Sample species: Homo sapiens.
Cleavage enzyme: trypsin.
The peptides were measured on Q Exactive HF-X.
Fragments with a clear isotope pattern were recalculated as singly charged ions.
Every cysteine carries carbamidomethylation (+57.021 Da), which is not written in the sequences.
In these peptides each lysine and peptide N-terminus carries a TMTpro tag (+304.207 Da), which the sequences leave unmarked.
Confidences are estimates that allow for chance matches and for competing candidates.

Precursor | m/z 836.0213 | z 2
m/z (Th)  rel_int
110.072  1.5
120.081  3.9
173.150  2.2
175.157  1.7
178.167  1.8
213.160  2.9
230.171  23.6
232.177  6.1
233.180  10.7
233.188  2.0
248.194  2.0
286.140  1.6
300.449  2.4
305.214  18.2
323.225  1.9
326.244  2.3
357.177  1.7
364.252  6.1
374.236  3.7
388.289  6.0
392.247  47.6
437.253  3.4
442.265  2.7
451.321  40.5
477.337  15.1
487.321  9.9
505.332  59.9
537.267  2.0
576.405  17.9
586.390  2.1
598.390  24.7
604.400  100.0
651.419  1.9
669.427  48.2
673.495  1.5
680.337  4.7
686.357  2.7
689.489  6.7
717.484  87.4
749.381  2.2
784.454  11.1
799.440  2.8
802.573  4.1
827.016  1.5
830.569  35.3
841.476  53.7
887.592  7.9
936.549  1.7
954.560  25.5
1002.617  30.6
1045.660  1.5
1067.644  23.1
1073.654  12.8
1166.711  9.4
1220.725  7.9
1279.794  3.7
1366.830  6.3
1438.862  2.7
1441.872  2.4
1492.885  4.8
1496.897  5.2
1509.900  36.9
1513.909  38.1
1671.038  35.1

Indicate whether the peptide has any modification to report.
Nope.

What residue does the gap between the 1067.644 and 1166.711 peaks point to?
The interval measures 99.067 and matches valine (V), residue mass 99.068.

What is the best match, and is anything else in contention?
#1 SLVLIGDAFK	secure

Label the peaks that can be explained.
F immonium (120.081), int LV (213.160), int IGD (286.140), whole tag (305.214), int LVL (326.244), int IGDA (357.177), a_1 (364.252), b_1 (392.247), y_1 (451.321), a_2 (477.337), b_2-H2O (487.321), b_2 (505.332), a_3 (576.405), b_3-H2O (586.390), y_2 (598.390), b_3 (604.400), y_3-H2O (651.419), y_3 (669.427), a_4 (689.489), b_4 (717.484), y_4 (784.454), a_5 (802.573), precursor-H2O++ (827.016), b_5 (830.569), y_5 (841.476), b_6 (887.592), y_6-H2O (936.549), y_6 (954.560), b_7 (1002.617), a_8 (1045.660), y_7 (1067.644), b_8 (1073.654), y_8 (1166.711), b_9 (1220.725), y_9 (1279.794), precursor (1671.038)

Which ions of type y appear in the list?
y1, y2, y3, y4, y5, y6, y7, y8 and y9.

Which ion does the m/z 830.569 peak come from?
The peak at m/z 830.569 is the ion b_5, which here means the first 5 residues (SLVLI), charge 1+.

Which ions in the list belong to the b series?
b1, b2, b3, b4, b5, b6, b7, b8 and b9.